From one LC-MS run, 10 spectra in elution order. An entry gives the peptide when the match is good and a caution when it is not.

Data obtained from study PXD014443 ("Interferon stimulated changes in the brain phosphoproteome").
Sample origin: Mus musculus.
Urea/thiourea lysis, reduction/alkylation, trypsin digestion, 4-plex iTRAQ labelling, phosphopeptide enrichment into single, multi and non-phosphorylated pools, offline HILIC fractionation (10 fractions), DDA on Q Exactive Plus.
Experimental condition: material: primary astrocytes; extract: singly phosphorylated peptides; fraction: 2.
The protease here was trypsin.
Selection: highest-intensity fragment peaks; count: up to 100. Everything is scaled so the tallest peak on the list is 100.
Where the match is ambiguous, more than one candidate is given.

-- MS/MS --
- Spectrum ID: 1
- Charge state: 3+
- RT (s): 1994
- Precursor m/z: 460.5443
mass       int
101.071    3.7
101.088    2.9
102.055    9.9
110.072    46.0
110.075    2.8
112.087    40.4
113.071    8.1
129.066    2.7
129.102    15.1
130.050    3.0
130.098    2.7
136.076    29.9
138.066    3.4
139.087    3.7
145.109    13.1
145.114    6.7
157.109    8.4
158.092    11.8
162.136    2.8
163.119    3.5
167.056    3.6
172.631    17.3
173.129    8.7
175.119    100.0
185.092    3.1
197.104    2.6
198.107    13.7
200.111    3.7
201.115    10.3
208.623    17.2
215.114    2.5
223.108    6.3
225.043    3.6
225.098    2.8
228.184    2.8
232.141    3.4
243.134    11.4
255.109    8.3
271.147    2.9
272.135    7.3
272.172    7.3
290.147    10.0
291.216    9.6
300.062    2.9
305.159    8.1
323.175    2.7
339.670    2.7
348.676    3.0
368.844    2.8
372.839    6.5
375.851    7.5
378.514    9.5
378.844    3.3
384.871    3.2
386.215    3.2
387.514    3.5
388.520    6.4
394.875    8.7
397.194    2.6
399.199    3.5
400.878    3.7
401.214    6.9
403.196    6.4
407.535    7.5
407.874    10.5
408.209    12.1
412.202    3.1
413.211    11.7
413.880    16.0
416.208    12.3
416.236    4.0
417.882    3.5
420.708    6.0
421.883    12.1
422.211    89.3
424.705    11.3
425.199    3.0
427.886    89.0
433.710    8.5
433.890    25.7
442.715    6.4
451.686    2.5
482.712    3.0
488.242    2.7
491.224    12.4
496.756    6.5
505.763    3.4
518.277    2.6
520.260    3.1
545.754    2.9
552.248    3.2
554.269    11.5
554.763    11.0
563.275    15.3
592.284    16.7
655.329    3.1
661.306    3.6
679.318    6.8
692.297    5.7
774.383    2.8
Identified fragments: {"y1+ +R": 175.119, "y2+ +D": 290.147, "y4++ +YR": 305.159, "y5++ +S": 348.676, "y6++ +T": 399.199, "b2+ +(+144.10)-RD": 416.236, "b2++": 208.623, "y1-H2O+": 157.109, "y1-NH3+": 158.092, "y2-H2O+": 272.135, "y3-NH3++": 215.114, "y4-NH3+": 592.284, "y5-NH3+": 679.318, "y5-H2O++": 339.670, "y7-H3PO4++": 433.710, "y8-H3PO4++": 491.224, "b2-NH3++": 200.111, "b3-H3PO4++": 243.134, "b7-H3PO4++": 496.756, "b8-H3PO4++": 554.269, "precursor-H3PO4+++": 427.886, "immonium R-NH3": 112.087, "immonium Y": 136.076, "cleaved tag": 145.109}
Best hit: (+144.10)-RDS(+79.97)TSYRDR
Confidence in the match: firm
Modified residues: an iTRAQ 4-plex tag on the N-terminus and phosphorylation on S3
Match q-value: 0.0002

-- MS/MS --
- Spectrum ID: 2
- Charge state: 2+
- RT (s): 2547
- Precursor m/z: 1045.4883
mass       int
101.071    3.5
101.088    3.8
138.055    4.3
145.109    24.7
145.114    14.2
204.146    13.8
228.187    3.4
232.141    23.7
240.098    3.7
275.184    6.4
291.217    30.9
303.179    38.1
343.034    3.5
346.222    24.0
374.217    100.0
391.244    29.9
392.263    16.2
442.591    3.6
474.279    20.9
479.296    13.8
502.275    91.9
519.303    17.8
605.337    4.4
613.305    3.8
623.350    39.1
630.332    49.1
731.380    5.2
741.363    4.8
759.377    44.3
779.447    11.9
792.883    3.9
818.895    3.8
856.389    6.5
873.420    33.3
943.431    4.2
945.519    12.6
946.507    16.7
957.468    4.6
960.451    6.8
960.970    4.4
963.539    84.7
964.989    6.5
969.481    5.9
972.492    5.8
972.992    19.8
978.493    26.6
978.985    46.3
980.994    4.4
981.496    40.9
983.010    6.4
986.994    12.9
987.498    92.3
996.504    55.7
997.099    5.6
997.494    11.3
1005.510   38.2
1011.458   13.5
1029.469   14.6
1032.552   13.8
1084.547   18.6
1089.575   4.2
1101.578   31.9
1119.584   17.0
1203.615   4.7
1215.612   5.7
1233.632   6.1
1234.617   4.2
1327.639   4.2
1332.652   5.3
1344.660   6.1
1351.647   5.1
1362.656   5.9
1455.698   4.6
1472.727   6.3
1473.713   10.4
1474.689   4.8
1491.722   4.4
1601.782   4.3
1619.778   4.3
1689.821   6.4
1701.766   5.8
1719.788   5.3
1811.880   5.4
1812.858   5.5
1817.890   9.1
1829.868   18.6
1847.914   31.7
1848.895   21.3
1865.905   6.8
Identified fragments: {"y1+ +K(+144.10)": 291.217, "y2+ +T": 392.263, "y3+ +S": 479.296, "y5+ +GS": 623.350, "y6+ +R": 779.447, "y8+ +PS": 963.539, "b1+ +(+144.10)-S": 232.141, "b2+ +A": 303.179, "b3+ +A": 374.217, "b4+ +Q": 502.275, "b5+ +Q": 630.332, "b6+ +E": 759.377, "b7+ +N": 873.420, "b8+ +S": 960.451, "y5-H2O+": 605.337, "y8-H2O+": 945.519, "y8-NH3+": 946.507, "y9-H3PO4+": 1032.552, "y10-H3PO4+": 1119.584, "y11-H3PO4+": 1233.632, "y15-H3PO4+": 1689.821, "b5-NH3+": 613.305, "b6-H2O+": 741.363, "b7-NH3+": 856.389, "b8-NH3+": 943.431, "b9-H3PO4+": 1029.469, "a1+": 204.146, "a2+": 275.184, "a3+": 346.222, "a4+": 474.279, "a6+": 731.380, "precursor-H3PO4++": 996.504, "immonium Q": 101.071, "cleaved tag": 145.109}
Best hit: (+144.10)-SAAQQENSS(+79.97)PSRGSSTK(+144.10)
Confidence in the match: firm
Modified residues: an iTRAQ 4-plex tag on the N-terminus, phosphorylation on S9 and an iTRAQ 4-plex tag on K17
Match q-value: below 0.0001

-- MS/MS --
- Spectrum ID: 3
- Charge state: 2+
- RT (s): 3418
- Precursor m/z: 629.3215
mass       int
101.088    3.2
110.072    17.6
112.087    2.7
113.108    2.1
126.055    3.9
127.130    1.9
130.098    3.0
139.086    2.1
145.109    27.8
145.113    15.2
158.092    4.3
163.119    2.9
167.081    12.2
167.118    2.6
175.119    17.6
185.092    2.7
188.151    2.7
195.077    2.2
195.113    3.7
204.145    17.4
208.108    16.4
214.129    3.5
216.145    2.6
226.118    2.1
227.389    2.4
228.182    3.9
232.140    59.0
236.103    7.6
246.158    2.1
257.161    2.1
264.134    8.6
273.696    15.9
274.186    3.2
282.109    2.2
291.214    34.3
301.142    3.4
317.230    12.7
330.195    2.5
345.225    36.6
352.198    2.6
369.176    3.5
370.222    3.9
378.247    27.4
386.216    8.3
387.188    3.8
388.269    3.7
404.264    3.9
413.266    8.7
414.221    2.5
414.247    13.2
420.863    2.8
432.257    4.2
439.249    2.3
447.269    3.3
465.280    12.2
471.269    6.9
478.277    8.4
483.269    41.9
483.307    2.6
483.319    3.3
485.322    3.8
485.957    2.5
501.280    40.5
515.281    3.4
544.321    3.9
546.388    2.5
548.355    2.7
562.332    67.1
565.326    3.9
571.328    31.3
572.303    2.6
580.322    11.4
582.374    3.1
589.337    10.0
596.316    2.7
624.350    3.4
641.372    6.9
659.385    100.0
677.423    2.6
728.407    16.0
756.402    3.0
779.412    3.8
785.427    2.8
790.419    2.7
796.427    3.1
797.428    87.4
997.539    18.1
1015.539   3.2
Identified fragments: {"y1+ +K(+144.10)": 291.214, "y2+ +S": 378.247, "y3+ +S": 465.280, "y4+ +P": 562.332, "y5+ +P": 659.385, "y5++": 330.195, "b1+ +(+144.10)-S": 232.140, "b2+ +L": 345.225, "b3+ +S": 432.257, "y1-NH3+": 274.186, "y3-H2O+": 447.269, "y4-H2O+": 544.321, "y5-H2O+": 641.372, "y6-H3PO4+": 728.407, "b3-H2O+": 414.247, "b4-H3PO4+": 501.280, "a1+": 204.145, "a2+": 317.230, "a3+": 404.264, "PS-H2O internal": 167.081, "PP-CO internal": 167.118, "PS internal": 185.092, "PP internal": 195.113, "PPSS internal": 369.176, "cleaved tag": 145.109}
Best hit: (+144.10)-SLSS(+79.97)PPSSK(+144.10)
Confidence in the match: firm
Modified residues: an iTRAQ 4-plex tag on the N-terminus, phosphorylation on S4 and an iTRAQ 4-plex tag on K9
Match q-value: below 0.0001

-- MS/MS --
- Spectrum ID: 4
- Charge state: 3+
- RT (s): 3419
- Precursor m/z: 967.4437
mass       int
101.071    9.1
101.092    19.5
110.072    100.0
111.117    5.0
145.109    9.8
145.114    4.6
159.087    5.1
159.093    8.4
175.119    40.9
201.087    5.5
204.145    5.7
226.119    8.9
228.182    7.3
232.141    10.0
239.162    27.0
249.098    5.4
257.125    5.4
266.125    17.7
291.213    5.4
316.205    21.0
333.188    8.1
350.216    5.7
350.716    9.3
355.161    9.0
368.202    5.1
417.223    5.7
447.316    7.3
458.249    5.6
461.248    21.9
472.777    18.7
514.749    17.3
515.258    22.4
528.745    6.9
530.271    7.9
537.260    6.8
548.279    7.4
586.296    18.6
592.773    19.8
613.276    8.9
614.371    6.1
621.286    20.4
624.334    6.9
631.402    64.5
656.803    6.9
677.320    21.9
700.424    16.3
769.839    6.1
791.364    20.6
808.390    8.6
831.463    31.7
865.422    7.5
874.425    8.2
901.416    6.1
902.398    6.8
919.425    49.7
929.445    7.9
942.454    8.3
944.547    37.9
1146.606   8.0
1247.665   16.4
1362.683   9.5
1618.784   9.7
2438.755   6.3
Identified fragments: {"y1+ +R": 175.119, "y2+ +K(+144.10)": 447.316, "y4+ +PS": 631.402, "y4++": 316.205, "y6+ +MS(+79.97)": 929.445, "b1+ +(+144.10)-S": 232.141, "b2+ +T": 333.188, "b3+ +Q": 461.248, "b4+ +S": 548.279, "b5+ +E": 677.320, "b6+ +N": 791.364, "b7+ +Q": 919.425, "b8++ +H": 528.745, "b9++ +Q": 592.773, "b10++ +G": 621.286, "b11++ +A": 656.803, "y4-NH3+": 614.371, "y5-H3PO4+": 700.424, "y5-H3PO4++": 350.716, "y6-H3PO4+": 831.463, "y7-H3PO4+": 944.547, "y7-H3PO4++": 472.777, "y9-H3PO4+": 1146.606, "y10-H3PO4+": 1247.665, "y10-H3PO4++": 624.334, "y11-H3PO4+": 1362.683, "y14-H3PO4+": 1618.784, "y16-H3PO4++": 942.454, "b4-H2O+": 530.271, "b7-H2O+": 901.416, "b7-NH3+": 902.398, "b13-NH3++": 769.839, "a1+": 204.145, "QGA internal": 257.125, "QH internal": 266.125, "immonium Q": 101.071, "immonium H": 110.072, "cleaved tag": 145.109}
Best hit: (+144.10)-STQSENQHQGAQDTSDLMS(+79.97)PSK(+144.10)R
Confidence in the match: firm
Modified residues: an iTRAQ 4-plex tag on the N-terminus, phosphorylation on S19 and an iTRAQ 4-plex tag on K22
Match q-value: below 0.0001

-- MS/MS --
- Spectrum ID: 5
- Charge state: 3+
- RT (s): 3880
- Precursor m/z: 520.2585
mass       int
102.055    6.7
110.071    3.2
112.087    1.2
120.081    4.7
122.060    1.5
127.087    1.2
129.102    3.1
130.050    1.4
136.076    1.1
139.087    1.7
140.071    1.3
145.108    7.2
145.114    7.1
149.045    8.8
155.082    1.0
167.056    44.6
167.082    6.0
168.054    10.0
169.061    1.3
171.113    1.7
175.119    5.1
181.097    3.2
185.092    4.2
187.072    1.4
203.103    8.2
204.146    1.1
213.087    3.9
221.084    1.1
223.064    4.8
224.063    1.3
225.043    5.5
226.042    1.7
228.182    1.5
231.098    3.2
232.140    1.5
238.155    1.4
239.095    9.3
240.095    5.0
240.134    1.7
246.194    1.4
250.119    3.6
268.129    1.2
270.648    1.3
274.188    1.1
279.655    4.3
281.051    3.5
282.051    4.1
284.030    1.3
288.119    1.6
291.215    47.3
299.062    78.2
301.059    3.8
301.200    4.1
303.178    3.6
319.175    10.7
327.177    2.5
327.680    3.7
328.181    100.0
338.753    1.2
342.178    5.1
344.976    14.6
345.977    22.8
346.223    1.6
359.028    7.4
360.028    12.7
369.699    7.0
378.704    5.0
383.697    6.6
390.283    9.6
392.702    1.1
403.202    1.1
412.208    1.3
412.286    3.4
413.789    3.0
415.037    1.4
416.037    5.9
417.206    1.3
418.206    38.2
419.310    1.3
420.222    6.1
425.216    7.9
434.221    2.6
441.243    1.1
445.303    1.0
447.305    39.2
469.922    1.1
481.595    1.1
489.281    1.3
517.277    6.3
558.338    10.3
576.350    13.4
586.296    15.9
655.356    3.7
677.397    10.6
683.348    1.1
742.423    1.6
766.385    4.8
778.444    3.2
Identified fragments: {"y1+ +K(+144.10)": 291.215, "y2+ +V": 390.283, "y3+ +G": 447.305, "y4+ +E": 576.350, "y5+ +T": 677.397, "y6+ +T": 778.444, "b1+ +(+144.10)-S": 232.140, "b2+ +A": 303.178, "b3+ +D": 418.206, "b4+ +V": 517.277, "y1-NH3+": 274.188, "y4-H2O+": 558.338, "b5-H3PO4+": 586.296, "b6-H3PO4+": 683.348, "a1+": 204.146, "a4+": 489.281, "TEG internal": 288.119, "immonium E": 102.055, "cleaved tag": 145.108}
Best hit: (+144.10)-SADVS(+79.97)PTTEGVK(+144.10)
Confidence in the match: firm
Modified residues: an iTRAQ 4-plex tag on the N-terminus, phosphorylation on S5 and an iTRAQ 4-plex tag on K12
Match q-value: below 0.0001

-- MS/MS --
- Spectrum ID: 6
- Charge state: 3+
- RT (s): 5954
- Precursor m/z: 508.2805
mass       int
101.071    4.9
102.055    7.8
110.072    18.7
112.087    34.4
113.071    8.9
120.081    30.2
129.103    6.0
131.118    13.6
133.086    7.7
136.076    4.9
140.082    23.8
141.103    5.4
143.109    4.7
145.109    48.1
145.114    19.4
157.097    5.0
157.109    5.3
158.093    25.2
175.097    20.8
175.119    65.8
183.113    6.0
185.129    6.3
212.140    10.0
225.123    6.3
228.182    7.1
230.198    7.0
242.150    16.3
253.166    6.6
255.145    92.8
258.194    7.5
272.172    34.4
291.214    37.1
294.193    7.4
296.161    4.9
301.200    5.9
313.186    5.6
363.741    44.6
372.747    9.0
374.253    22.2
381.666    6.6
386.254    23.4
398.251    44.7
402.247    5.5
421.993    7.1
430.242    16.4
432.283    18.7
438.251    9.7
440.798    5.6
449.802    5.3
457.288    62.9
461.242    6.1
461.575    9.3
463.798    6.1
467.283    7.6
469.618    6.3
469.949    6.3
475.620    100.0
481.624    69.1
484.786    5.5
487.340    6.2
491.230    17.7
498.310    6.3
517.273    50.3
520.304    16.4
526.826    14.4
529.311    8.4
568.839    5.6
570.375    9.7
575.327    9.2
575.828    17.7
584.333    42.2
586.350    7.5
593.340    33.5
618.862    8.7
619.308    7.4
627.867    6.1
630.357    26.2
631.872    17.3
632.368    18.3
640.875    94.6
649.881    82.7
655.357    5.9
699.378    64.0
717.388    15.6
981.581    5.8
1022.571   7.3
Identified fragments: {"y1+ +R": 175.119, "y2+ +P": 272.172, "y4+ +GT": 430.242, "y5+ +S": 517.273, "y6+ +L": 630.357, "b1+ +(+144.10)-L": 258.194, "b2+ +Q": 386.254, "b3+ +A": 457.288, "b4+ +L": 570.375, "b5++ +R": 363.741, "y1-H2O+": 157.109, "y1-NH3+": 158.093, "y2-NH3+": 255.145, "y7-H3PO4+": 699.378, "y9-H3PO4++": 484.786, "y10-H3PO4++": 520.304, "y11-H3PO4++": 584.333, "b6-H3PO4++": 398.251, "b8-H3PO4++": 498.310, "b9-H3PO4++": 526.826, "a1+": 230.198, "precursor-H3PO4+++": 475.620, "AL internal": 185.129, "QAL internal": 313.186, "immonium Q": 101.071, "immonium R-NH3": 112.087, "cleaved tag": 145.109}
Best hit: (+144.10)-LQALRS(+79.97)LSGTPR
Confidence in the match: firm
Modified residues: an iTRAQ 4-plex tag on the N-terminus and phosphorylation on S6
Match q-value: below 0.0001

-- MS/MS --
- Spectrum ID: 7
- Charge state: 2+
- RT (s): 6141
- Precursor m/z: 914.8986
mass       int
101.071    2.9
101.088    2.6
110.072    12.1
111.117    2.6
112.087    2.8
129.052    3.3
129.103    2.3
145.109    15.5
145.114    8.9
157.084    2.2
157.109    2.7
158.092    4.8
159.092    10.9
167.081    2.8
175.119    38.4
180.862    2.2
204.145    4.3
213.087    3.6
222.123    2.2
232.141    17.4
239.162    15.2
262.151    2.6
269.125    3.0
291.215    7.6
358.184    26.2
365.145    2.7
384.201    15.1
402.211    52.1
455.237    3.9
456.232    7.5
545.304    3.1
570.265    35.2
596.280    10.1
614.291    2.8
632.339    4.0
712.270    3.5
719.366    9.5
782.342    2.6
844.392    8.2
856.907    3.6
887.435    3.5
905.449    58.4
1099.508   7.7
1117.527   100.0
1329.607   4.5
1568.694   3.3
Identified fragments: {"y1+ +R": 175.119, "y4+ +QLE": 545.304, "y5+ +S": 632.339, "y6+ +S": 719.366, "y7+ +W": 905.449, "y9+ +PD": 1117.527, "y11+ +PD": 1329.607, "b1+ +(+144.10)-S": 232.141, "b5+": 712.270, "y1-H2O+": 157.109, "y1-NH3+": 158.092, "y7-H2O+": 887.435, "y9-H2O+": 1099.508, "b3-H3PO4+": 402.211, "b5-H3PO4+": 614.291, "a1+": 204.145, "PD internal": 213.087, "immonium Q": 101.071, "immonium R-NH3": 112.087, "immonium W": 159.092, "cleaved tag": 145.109}
Best hit: (+144.10)-STS(+79.97)PDPDWSSQLER
Confidence in the match: firm
Modified residues: an iTRAQ 4-plex tag on the N-terminus and phosphorylation on S3

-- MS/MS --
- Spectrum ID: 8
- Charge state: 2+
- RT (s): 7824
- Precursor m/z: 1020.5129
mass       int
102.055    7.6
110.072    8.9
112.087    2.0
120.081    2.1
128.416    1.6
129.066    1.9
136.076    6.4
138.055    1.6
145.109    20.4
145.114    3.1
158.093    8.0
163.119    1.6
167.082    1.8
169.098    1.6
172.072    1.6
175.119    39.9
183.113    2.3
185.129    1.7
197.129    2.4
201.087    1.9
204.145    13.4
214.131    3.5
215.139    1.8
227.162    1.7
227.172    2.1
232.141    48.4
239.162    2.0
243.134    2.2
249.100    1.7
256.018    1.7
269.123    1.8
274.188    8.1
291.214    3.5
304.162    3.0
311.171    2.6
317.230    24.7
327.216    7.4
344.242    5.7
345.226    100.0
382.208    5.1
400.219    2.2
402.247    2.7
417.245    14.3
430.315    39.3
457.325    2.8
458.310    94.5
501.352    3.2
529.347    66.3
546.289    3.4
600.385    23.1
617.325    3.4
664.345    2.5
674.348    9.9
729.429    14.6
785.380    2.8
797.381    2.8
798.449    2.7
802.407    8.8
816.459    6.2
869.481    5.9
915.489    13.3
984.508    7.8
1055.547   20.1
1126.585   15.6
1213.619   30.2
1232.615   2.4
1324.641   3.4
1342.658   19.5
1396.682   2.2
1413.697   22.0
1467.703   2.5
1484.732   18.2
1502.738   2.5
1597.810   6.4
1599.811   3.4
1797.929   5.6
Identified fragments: {"y1+ +R": 175.119, "y2+ +E": 304.162, "y3+ +L": 417.245, "y4+ +E": 546.289, "y5+ +A": 617.325, "y6+ +G": 674.348, "y7+ +Q": 802.407, "y8+ +L": 915.489, "b1+ +(+144.10)-S": 232.141, "b2+ +L": 345.226, "b3+ +L": 458.310, "b4+ +A": 529.347, "b5+ +A": 600.385, "b6+ +E": 729.429, "b7+ +S": 816.459, "y1-NH3+": 158.093, "y3-NH3+": 400.219, "y7-NH3+": 785.380, "y9-H3PO4+": 984.508, "y10-H3PO4+": 1055.547, "y11-H3PO4+": 1126.585, "y12-H3PO4+": 1213.619, "y13-H3PO4+": 1342.658, "y14-H3PO4+": 1413.697, "y15-H3PO4+": 1484.732, "y16-H3PO4+": 1597.810, "b2-H2O+": 327.216, "b7-H2O+": 798.449, "b8-H2O+": 869.481, "a1+": 204.145, "a2+": 317.230, "a3+": 430.315, "a4+": 501.352, "GA internal": 129.066, "LA internal": 185.129, "AE internal": 201.087, "EL-CO internal": 215.139, "EL internal": 243.134, "immonium E": 102.055, "immonium R-NH3": 112.087, "cleaved tag": 145.109}
Best hit: (+144.10)-SLLAAESAAS(+79.97)LQGAELER
Confidence in the match: firm
Modified residues: an iTRAQ 4-plex tag on the N-terminus and phosphorylation on S10
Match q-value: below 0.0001

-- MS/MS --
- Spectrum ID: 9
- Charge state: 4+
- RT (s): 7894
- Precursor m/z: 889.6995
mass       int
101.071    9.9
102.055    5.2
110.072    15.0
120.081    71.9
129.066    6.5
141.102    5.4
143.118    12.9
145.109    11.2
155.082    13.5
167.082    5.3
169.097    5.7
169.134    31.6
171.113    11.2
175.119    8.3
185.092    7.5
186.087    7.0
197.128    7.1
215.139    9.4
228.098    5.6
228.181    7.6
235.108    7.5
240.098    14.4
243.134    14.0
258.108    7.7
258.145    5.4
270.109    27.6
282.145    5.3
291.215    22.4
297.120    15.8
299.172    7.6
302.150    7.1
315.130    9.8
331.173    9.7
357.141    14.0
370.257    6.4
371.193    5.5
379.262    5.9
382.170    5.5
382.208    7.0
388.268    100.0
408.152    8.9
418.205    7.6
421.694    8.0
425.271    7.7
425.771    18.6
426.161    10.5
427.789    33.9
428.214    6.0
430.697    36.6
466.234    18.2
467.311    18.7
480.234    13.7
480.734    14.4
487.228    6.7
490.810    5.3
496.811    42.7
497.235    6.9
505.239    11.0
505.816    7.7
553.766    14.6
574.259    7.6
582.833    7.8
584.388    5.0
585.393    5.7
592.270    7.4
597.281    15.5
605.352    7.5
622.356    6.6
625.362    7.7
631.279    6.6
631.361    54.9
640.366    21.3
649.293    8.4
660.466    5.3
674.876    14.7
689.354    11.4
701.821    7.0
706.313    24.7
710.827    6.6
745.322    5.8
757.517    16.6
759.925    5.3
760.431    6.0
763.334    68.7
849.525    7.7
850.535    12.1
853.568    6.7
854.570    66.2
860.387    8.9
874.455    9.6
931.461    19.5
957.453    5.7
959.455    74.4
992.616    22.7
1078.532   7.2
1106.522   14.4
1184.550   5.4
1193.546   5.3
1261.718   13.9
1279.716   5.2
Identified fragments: {"y1+ +K(+144.10)": 291.215, "y2+ +P": 388.268, "y3+ +K(+144.10)": 660.466, "y4+ +P": 757.517, "y4++": 379.262, "y5+ +P": 854.570, "y5++": 427.789, "y10++": 689.354, "b2+ +(+144.10)-AD": 331.173, "b3+ +S": 418.205, "b4+ +S": 505.239, "b5+ +S": 592.270, "b6+ +G": 649.293, "b7+ +G": 706.313, "b8+ +G": 763.334, "b9+ +P": 860.387, "b10+ +V": 959.455, "b11+ +F": 1106.522, "b12+ +S": 1193.546, "y2-H2O+": 370.257, "y7-H3PO4++": 505.816, "y10-H3PO4+": 1279.716, "y10-H3PO4++": 640.366, "b4-H2O+": 487.228, "b5-H2O+": 574.259, "b6-H2O+": 631.279, "b8-H2O+": 745.322, "a10+": 931.461, "a11+": 1078.532, "GI-CO internal": 143.118, "GP internal": 155.082, "SP-H2O internal": 167.082, "PV-CO internal": 169.134, "GI internal": 171.113, "SP internal": 185.092, "QG internal": 186.087, "PV internal": 197.128, "LE-CO internal": 215.139, "FS internal": 235.108, "EQ-H2O internal": 240.098, "LE internal": 243.134, "EQ internal": 258.108, "GLS internal": 258.145, "PGD internal": 270.109, "EQG-H2O internal": 297.120, "QGL internal": 299.172, "EQG internal": 315.130, "SPGD internal": 357.141, "LEQ internal": 371.193, "LEQG internal": 428.214, "PPK(+144.10) internal": 467.311, "immonium Q": 101.071, "immonium E": 102.055, "immonium F": 120.081, "cleaved tag": 145.109}
Best hit: (+144.10)-ADSSSGGGPVFSSTGILEQGLSPGDSS(+79.97)PPK(+144.10)PK(+144.10)
Confidence in the match: fair
Lower-ranked matches: (+144.10)-ADSSSGGGPVFSSTGILEQGLSPGDS(+79.97)SPPK(+144.10)PK(+144.10) - speculative
The peaks do not settle the modification site.

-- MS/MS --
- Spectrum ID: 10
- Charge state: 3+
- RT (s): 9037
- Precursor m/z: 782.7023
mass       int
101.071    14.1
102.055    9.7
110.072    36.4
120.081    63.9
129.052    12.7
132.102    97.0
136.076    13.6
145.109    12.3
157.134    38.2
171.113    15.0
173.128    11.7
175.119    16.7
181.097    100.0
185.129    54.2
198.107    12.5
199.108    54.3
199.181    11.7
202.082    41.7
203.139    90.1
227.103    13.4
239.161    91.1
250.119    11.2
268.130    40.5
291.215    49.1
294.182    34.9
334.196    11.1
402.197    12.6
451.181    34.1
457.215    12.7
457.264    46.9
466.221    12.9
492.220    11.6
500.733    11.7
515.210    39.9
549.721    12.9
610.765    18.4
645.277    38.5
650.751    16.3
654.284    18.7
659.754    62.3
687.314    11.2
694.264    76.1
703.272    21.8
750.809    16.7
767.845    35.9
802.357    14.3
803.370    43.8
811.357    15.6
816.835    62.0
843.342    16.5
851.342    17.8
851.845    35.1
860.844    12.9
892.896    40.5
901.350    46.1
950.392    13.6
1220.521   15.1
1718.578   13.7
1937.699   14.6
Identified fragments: {"y1+ +L": 132.102, "y2+ +A": 203.139, "b7+": 901.350, "b7++": 451.181, "b8++ +Q": 515.210, "b11++ +SSD": 659.754, "b12++ +S": 703.272, "b14++ +LN": 816.835, "y2-H2O+": 185.129, "b3-H2O+": 457.264, "b7-H3PO4+": 803.370, "b7-H3PO4++": 402.197, "b8-H3PO4++": 466.221, "b9-H2O++": 549.721, "b11-H3PO4+": 1220.521, "b11-H3PO4++": 610.765, "b11-H2O++": 650.751, "b12-H3PO4++": 654.284, "b12-H2O++": 694.264, "b13-H2O++": 750.809, "b14-H3PO4++": 767.845, "b15-H3PO4++": 811.357, "b15-H2O++": 851.342, "b15-NH3++": 851.845, "b17-H2O++": 950.392, "PT-CO internal": 171.113, "PT-H2O internal": 181.097, "PT internal": 199.108, "NS internal": 202.082, "immonium Q": 101.071, "cleaved tag": 145.109}
Best hit: (+144.10)-RSSSS(+79.97)GDQSSDSLNSPTLLAL
Confidence in the match: tentative
Lower-ranked matches: (+144.10)-RSS(+79.97)SSGDQSSDSLNSPTLLAL - speculative; (+144.10)-RSSS(+79.97)SGDQSSDSLNSPTLLAL - speculative; (+144.10)-RS(+79.97)SSSGDQSSDSLNSPTLLAL - speculative
The peaks do not settle the modification site.